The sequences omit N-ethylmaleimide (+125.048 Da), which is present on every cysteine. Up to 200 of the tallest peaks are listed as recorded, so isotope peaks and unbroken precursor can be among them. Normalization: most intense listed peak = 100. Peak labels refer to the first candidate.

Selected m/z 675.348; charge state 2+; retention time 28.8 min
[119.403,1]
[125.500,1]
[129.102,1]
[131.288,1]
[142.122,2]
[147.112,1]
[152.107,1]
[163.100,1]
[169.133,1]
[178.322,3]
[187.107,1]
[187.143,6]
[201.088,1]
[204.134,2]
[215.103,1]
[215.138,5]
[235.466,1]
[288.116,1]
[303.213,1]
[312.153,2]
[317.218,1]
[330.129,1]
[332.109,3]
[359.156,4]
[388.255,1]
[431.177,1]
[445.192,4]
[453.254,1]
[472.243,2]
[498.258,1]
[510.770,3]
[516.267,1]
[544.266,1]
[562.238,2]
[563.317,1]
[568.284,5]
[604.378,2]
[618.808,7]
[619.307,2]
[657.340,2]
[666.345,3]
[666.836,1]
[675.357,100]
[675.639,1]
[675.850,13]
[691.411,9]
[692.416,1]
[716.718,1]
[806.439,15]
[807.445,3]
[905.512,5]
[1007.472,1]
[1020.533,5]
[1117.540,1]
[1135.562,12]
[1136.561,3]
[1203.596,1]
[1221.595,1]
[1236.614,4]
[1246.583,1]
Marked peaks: 147.112 = y1 +K, 303.213 = y2 +R, 604.378 = y5 +STL, 691.411 = y6 +S, 806.439 = y7 +D, 905.512 = y8 +V, 453.254 = y8^2+, 1020.533 = y9 +D, 510.770 = y9^2+, 1135.562 = y10 +D, 568.284 = y10^2+, 1236.614 = y11 +T, 618.808 = y11^2+, 215.138 = b2 +LT, 445.192 = b4 +DD, 544.266 = b5 +V, 1203.596 = b11, 129.102 = y1-H2O, 1117.540 = y10-H2O, 312.153 = b3-H2O, 187.143 = a2, 516.267 = a5, 666.345 = precursor-H2O^2+, 666.836 = precursor-NH3^2+, 187.107 = internal DV-CO, 215.103 = internal DV, 330.129 = internal DDV, 332.109 = internal TDD, 431.177 = internal TDDV, 619.307 = y11^2+ iso1, 692.416 = y6 iso1, 807.445 = y7 iso1, 1136.561 = y10 iso1
Best match: LTDDVDSSTLRK
Est. probability: 0.99
Formula: C55H96N16O23 | Matched intensity: 44% | Bond coverage: 9 of 11 | Order not shown by the fragments: S8-L10

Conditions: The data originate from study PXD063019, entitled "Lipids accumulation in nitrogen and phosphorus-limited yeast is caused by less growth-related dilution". The study covers Yarrowia lipolytica and Rhodotorula toruloides. Experimental condition: strain: IFO0880; material: cells; method: label-free data-dependent acquisition, Orbitrap Fusion Lumos. Proteins were proteolysed with trypsin. Fragmentation | HCD.